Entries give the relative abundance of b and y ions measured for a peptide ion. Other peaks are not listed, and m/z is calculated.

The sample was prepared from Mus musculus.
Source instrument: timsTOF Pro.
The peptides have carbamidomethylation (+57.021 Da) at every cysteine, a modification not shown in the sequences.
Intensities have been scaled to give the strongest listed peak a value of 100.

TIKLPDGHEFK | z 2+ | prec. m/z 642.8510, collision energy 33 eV
mz=343.234 int=39 [b3]
mz=456.318 int=87 [b4]
mz=560.283 int=25 [y4]
mz=617.304 int=32 [y5]
mz=668.398 int=36 [b6]
mz=725.419 int=13 [b7]
mz=732.331 int=6 [y6]
mz=829.384 int=100 [y7]
mz=942.468 int=26 [y8]
mz=991.521 int=7 [b9]
mz=1070.563 int=24 [y9]

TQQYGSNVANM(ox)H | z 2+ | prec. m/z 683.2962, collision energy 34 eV
mz=303.112 int=66 [y2]
mz=358.172 int=51 [b3]
mz=417.155 int=23 [y3]
mz=488.192 int=71 [y4]
mz=521.235 int=27 [b4]
mz=578.257 int=8 [b5]
mz=587.261 int=81 [y5]
mz=665.289 int=9 [b6]
mz=701.304 int=54 [y6]
mz=779.332 int=18 [b7]
mz=788.336 int=100 [y7]
mz=845.357 int=79 [y8]
mz=878.400 int=20 [b8]
mz=1008.420 int=61 [y9]

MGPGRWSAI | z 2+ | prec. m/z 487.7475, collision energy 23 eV
mz=499.245 int=45 [b5]
mz=632.352 int=35 [y5]
mz=685.324 int=20 [b6]
mz=689.373 int=48 [y6]
mz=772.356 int=95 [b7]
mz=786.426 int=100 [y7]
mz=843.393 int=52 [b8]
mz=843.447 int=70 [y8]

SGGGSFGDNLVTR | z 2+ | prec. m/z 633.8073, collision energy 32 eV
mz=346.136 int=40 [b5]
mz=375.235 int=32 [y3]
mz=488.319 int=35 [y4]
mz=493.204 int=34 [b6]
mz=550.226 int=43 [b7]
mz=602.362 int=49 [y5]
mz=665.253 int=5 [b8]
mz=717.389 int=49 [y6]
mz=774.410 int=87 [y7]
mz=779.295 int=20 [b9]
mz=892.380 int=53 [b10]
mz=921.479 int=100 [y8]
mz=991.448 int=6 [b11]
mz=1008.511 int=42 [y9]
mz=1065.532 int=12 [y10]
mz=1092.496 int=19 [b12]

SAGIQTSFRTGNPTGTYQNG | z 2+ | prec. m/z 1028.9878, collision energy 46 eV
mz=318.141 int=82 [y3]
mz=481.204 int=50 [y4]
mz=558.288 int=100 [b6]
mz=639.273 int=15 [y6]
mz=645.320 int=48 [b7]
mz=792.389 int=32 [b8]
mz=837.374 int=77 [y8]
mz=948.490 int=26 [b9]
mz=1008.438 int=48 [y10]

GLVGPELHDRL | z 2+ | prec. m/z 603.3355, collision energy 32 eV
mz=403.230 int=70 [y3]
mz=540.289 int=84 [y4]
mz=553.298 int=62 [b6]
mz=653.373 int=27 [y5]
mz=782.416 int=33 [y6]
mz=879.468 int=100 [y7]
mz=936.490 int=21 [y8]

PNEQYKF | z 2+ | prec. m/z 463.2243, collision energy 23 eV
mz=341.146 int=52 [b3]
mz=457.245 int=85 [y3]
mz=469.204 int=88 [b4]
mz=585.303 int=52 [y4]
mz=632.267 int=59 [b5]
mz=714.346 int=100 [y5]
mz=760.362 int=45 [b6]
mz=828.389 int=64 [y6]

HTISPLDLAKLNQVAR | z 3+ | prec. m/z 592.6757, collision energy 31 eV
mz=345.224 int=63 [y3]
mz=352.198 int=61 [b3]
mz=382.701 int=45 [b7++]
mz=414.756 int=77 [y7++]
mz=439.230 int=40 [b4]
mz=439.243 int=63 [b8++]
mz=450.275 int=68 [y8++]
mz=473.283 int=19 [y4]
mz=506.817 int=28 [y9++]
mz=536.283 int=35 [b5]
mz=564.330 int=75 [y10++]
mz=587.326 int=73 [y5]
mz=595.351 int=52 [b11++]
mz=620.872 int=46 [y11++]
mz=649.367 int=40 [b6]
mz=652.372 int=25 [b12++]
mz=669.399 int=38 [y12++]
mz=700.410 int=63 [y6]
mz=712.915 int=75 [y13++]
mz=764.394 int=61 [b7]
mz=769.457 int=100 [y14++]
mz=801.454 int=35 [b15++]
mz=819.981 int=38 [y15++]
mz=828.505 int=56 [y7]
mz=877.478 int=47 [b8]
mz=899.542 int=39 [y8]
mz=948.515 int=44 [b9]
mz=1012.626 int=20 [y9]

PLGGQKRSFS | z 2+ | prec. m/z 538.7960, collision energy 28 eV
mz=325.187 int=38 [b4]
mz=496.251 int=39 [y4]
mz=581.341 int=23 [b6]
mz=624.346 int=40 [y5]
mz=737.442 int=20 [b7]
mz=752.405 int=24 [y6]
mz=809.426 int=4 [y7]
mz=866.448 int=100 [y8]
mz=971.542 int=10 [b9]
mz=979.532 int=28 [y9]

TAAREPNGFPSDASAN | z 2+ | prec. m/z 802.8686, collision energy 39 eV
mz=362.167 int=20 [y4]
mz=400.230 int=19 [b4]
mz=477.194 int=15 [y5]
mz=529.273 int=17 [b5]
mz=564.226 int=21 [y6]
mz=626.326 int=16 [b6]
mz=661.279 int=37 [y7]
mz=740.369 int=21 [b7]
mz=797.390 int=41 [b8]
mz=808.347 int=14 [y8]
mz=865.369 int=6 [y9]
mz=944.458 int=100 [b9]
mz=979.412 int=15 [y10]
mz=1076.464 int=12 [y11]

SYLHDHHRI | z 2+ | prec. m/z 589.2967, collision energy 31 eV
mz=425.262 int=15 [y3]
mz=501.246 int=21 [b4]
mz=562.321 int=100 [y4]
mz=616.273 int=15 [b5]
mz=677.348 int=35 [y5]
mz=753.331 int=26 [b6]
mz=814.407 int=23 [y6]
mz=890.390 int=31 [b7]
mz=927.491 int=17 [y7]

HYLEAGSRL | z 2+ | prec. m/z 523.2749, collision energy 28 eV
mz=301.130 int=83 [b2]
mz=375.235 int=37 [y3]
mz=414.214 int=61 [b3]
mz=503.294 int=62 [y5]
mz=543.256 int=23 [b4]
mz=632.336 int=58 [y6]
mz=745.420 int=100 [y7]
mz=908.484 int=59 [y8]